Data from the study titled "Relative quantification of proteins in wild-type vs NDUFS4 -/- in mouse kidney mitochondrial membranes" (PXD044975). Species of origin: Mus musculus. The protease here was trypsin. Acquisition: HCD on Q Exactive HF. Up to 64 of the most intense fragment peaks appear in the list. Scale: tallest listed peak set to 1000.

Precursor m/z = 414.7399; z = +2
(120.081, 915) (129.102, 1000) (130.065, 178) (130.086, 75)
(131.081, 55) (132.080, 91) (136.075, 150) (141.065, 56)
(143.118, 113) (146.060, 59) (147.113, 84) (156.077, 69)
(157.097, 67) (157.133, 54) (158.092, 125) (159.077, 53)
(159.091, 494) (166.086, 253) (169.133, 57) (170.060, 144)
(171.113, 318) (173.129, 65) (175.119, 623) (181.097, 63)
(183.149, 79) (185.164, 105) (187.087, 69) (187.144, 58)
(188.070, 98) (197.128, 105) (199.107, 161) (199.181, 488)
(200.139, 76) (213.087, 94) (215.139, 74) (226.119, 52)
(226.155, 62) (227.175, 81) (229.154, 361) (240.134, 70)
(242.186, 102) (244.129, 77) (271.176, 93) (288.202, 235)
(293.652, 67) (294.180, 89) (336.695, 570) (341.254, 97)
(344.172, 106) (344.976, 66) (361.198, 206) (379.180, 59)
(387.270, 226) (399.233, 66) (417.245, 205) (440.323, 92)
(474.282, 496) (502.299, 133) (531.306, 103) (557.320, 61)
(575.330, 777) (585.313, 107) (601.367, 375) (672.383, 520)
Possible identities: {"GVPTLWR": "confident"}
Chemical formula: C39H61N11O9
Matched intensity: 49%
Bonds covered: 5 of 6
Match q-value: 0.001
Protein: Mitochondrial 2-oxoglutarate/malate carrier protein (Slc25a11, Q9CR62)
Position in protein: 176-182
Protein's organism: Mus musculus
Cleavage: one end was not made by the enzyme
Annotation: 175.119 -> y1, 361.198 -> y2, 474.282 -> y3, 575.330 -> y4, 672.383 -> y5, 336.695 -> y5^2+, 157.097 -> b2, 158.092 -> y1-NH3, 344.172 -> y2-NH3, 557.320 -> y4-H2O, 129.102 -> a2, 226.155 -> a3, 169.133 -> int VP-CO, 171.113 -> int PT-CO, 181.097 -> int PT-H2O, 187.144 -> int TL-CO, 197.128 -> int VP, 199.107 -> int PT, 215.139 -> int TL, 159.091 -> Imm-W